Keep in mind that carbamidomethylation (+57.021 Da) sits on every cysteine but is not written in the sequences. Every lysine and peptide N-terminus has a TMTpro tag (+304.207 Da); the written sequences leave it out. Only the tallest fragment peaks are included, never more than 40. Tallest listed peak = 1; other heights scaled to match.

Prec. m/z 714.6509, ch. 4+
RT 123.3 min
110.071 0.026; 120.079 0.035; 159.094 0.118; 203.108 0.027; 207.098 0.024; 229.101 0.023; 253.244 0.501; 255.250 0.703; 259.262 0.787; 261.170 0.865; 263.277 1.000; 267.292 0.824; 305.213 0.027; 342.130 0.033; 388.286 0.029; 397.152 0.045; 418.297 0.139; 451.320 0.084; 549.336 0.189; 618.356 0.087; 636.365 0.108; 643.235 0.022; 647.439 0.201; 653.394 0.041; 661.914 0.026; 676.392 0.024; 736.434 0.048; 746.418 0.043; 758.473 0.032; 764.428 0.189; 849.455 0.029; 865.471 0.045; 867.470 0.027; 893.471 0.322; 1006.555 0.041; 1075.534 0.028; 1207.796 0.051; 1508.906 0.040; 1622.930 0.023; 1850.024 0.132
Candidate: LMSQELPEDWDKQPVK
Conf.: 0.99
Modifications: only the fixed ones | Formula: C110[13C]21H210N24[15N]6O37S | Calculated monoisotopic mass: 2854.5721 Da | Mass error: +0.9 ppm | Share of listed intensity explained: 29% | Bonds covered: 11 of 15 | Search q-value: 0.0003 | Specificity: one end was not made by the enzyme
What each peak is:
110.071 0.026 unknown; 120.079 0.035 unknown; 159.094 0.118 immonium W; 203.108 0.027 unknown; 207.098 0.024 unknown; 229.101 0.023 unknown; 253.244 0.501 unknown; 255.250 0.703 unknown; 259.262 0.787 unknown; 261.170 0.865 unknown; 263.277 1.000 unknown; 267.292 0.824 unknown; 305.213 0.027 cleaved tag; 342.130 0.033 PED internal; 388.286 0.029 unknown; 397.152 0.045 unknown; 418.297 0.139 b1; 451.320 0.084 y1; 549.336 0.189 b2; 618.356 0.087 b3-H2O; 636.365 0.108 b3; 643.235 0.022 PEDWD internal; 647.439 0.201 y3; 653.394 0.041 y6-NH3^2; 661.914 0.026 y6^2; 676.392 0.024 DKQ internal; 736.434 0.048 a4; 746.418 0.043 b4-H2O; 758.473 0.032 y4-NH3; 764.428 0.189 b4; 849.455 0.029 unknown; 865.471 0.045 a5; 867.470 0.027 unknown; 893.471 0.322 b5; 1006.555 0.041 b6; 1075.534 0.028 PEDWDK internal; 1207.796 0.051 y5; 1508.906 0.040 y7; 1622.930 0.023 unknown; 1850.024 0.132 y10

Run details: Source organism: Cricetulus griseus. The sample: run type: fraction series; strain: CHO-K1 GS; material: cells; extract: tryptic peptides, high pH reversed-phase fraction; fraction: fraction 3. The protease used was trypsin. Acquisition instrument: timsTOF Pro.